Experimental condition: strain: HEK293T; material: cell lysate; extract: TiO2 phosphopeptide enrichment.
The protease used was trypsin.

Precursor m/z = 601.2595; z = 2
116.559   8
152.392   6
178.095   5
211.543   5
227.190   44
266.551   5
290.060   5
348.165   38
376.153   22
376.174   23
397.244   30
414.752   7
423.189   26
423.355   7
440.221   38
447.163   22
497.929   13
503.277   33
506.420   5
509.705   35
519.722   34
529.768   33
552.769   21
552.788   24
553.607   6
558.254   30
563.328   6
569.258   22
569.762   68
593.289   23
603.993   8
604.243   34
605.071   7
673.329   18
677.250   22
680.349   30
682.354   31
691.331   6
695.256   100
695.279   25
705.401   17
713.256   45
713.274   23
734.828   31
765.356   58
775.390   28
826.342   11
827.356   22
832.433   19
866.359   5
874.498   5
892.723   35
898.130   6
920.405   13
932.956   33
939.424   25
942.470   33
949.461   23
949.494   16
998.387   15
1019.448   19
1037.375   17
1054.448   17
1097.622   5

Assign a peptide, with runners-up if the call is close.
M(+15.99)DLIEHY(+79.97)GK
Reliability: 0.90

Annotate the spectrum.
y3 (447.163) | y5 (713.274) | y6 (826.342) | y7 (939.424) | y8 (1054.448) | b3 (376.153) | b7 (998.387) | y5-H2O (695.256) | b8-H2O (1037.375) | a3 (348.165)

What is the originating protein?
GPN-loop GTPase 2 (GPN2, Q9H9Y4), residues 180 to 188.

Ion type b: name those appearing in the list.
b3 and b7.

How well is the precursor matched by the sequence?
The calculated value is m/z 601.2516, and the resulting error is +13.2 ppm.

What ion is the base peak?
The peak at m/z 695.256 is assigned to y5-H2O, which represents the last 5 residues (EHYGK), charge 1+ after loss of water.